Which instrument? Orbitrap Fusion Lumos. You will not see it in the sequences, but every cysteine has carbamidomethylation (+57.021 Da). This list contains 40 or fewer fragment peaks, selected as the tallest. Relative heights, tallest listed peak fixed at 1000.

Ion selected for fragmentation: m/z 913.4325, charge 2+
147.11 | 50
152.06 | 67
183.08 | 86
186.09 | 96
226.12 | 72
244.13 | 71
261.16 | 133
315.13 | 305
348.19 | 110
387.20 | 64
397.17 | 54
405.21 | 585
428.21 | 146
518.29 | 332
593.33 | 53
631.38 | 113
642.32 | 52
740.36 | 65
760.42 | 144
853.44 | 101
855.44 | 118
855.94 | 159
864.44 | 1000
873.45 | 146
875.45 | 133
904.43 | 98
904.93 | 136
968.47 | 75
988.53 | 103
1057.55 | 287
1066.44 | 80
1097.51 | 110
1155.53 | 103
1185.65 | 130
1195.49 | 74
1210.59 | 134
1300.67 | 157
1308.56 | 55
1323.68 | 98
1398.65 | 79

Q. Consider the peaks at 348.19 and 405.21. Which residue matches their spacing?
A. Observed 57.02, residue mass 57.02, matched to glycine (G).

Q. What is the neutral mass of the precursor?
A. Neutral mass: 1824.850 Da; formula: (m/z − 1.00728) × 2.

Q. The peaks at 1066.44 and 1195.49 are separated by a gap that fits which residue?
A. The gap equals 129.05 and corresponds to glutamate (E), which has a residue mass of 129.04.

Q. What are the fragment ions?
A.
147.11  y1 +K
261.16  y2 +N
348.19  y3 +S
405.21  y4 +G
518.29  y5 +I
631.38  y6 +I
760.42  y7 +E
875.45  y8 +D
988.53  y9 +L
1155.53  y10 +S(+79.97)
642.32  y11++ +K
1398.65  y12 +D
315.13  b3 +(+42.01)-SAN
428.21  b4 +L
1066.44  b9
1195.49  b10 +E
1308.56  b11 +I
244.13  y2-NH3
387.20  y4-H2O
1057.55  y10-H3PO4
1185.65  y11-H3PO4
593.33  y11-H3PO4++
1300.67  y12-H3PO4
183.08  b2-H2O
740.36  b7-H3PO4
853.44  b8-H3PO4
968.47  b9-H3PO4
1097.51  b10-H3PO4
1210.59  b11-H3PO4
1323.68  b12-H3PO4
864.44  precursor-H3PO4++
904.43  precursor-H2O++
904.93  precursor-NH3++
186.09  int(AN)

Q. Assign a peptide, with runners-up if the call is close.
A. (+42.01)-SANLDKS(+79.97)LDEIIGSNK [secure]

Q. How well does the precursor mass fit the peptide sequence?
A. The computed m/z is 913.4326; the error is therefore -0.1 ppm.